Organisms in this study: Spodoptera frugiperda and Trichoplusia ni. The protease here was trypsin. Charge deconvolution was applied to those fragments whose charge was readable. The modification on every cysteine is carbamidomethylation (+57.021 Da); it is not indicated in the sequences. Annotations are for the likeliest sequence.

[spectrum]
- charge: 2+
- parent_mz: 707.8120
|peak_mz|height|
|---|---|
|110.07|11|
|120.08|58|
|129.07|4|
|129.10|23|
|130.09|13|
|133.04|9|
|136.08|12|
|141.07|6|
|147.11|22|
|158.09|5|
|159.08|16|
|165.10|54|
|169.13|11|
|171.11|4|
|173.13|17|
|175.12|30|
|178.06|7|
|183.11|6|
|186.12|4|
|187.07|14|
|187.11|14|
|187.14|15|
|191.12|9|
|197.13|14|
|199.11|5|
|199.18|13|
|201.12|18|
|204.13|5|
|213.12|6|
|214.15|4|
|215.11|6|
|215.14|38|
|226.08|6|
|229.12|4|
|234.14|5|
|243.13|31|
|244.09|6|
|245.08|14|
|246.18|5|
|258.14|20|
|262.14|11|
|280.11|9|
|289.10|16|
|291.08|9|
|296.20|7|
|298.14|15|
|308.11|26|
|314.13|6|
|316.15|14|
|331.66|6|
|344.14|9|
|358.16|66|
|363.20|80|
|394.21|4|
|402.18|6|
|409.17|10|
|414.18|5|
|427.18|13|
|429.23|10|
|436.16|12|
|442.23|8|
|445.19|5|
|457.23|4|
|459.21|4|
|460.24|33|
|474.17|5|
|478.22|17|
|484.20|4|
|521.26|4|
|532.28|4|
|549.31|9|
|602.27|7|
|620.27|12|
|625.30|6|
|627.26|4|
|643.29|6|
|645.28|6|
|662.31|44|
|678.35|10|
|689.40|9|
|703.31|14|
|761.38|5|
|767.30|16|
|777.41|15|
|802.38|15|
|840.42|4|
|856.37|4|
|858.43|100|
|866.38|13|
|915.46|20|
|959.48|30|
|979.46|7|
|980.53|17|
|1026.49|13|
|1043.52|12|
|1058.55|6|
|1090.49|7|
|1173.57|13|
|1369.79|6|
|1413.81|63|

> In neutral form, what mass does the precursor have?
1413.609 Da, i.e. (m/z − 1.00728) × 2.

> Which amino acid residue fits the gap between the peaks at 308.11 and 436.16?
The interval measures 128.05 and matches glutamine (Q), residue mass 128.06.

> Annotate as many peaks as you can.
y1 +K = 147.11, y2 +D = 262.14, y4 +PT = 460.24, y5 +C = 620.27, y6 +M[+15.9949] = 767.30, y7 +V = 866.38, y8 +L = 979.46, b2 +FC = 308.11, b3 +Q = 436.16, y1-H2O = 129.10, y1-NH3 = 130.09, y4-H2O = 442.23, y6-CH4SO = 703.31, y7-CH4SO = 802.38, y8-CH4SO = 915.46, y9-CH4SO = 1043.52, y9-NH3 = 1090.49, a2 = 280.11, immonium F = 120.08, immonium C(cam) = 133.04

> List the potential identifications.
1. FCQLVM[+15.9949]CPTDK (firm, 99%)